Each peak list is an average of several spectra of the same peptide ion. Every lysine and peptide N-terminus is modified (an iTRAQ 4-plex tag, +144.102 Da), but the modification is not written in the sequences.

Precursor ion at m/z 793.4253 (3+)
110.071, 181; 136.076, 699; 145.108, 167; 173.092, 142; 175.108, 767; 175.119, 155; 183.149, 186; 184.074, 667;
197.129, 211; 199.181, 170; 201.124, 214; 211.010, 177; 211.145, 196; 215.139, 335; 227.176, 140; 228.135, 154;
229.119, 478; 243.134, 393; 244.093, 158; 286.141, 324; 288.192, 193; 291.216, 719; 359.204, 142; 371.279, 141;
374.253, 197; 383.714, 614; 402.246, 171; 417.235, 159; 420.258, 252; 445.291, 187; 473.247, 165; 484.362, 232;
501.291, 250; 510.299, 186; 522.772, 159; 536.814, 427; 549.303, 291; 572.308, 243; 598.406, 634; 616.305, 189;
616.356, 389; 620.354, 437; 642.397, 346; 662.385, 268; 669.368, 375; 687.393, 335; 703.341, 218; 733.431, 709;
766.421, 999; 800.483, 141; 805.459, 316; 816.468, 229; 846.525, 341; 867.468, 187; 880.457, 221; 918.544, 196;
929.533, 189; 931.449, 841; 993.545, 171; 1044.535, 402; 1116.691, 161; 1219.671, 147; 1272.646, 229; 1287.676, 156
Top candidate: DLGADSLDLVELIM[+15.9949]ALEEK
P(correct): 99%
PTMs: oxidation on M14; Matched intensity: 28%
Peak assignments:
931.449  b8
291.216  y1
733.431  y5
1044.535  b9
549.303  y3
662.385  y4
420.258  y2
816.468  y6-64
1272.646  b11
880.457  y6
703.341  b6
616.305  b5
929.533  y7-64
993.545  y7
402.246  a3
145.108  whole tag
244.093  internal GAD

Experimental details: This one is from Plasmodium falciparum. Fragmentation = HCD.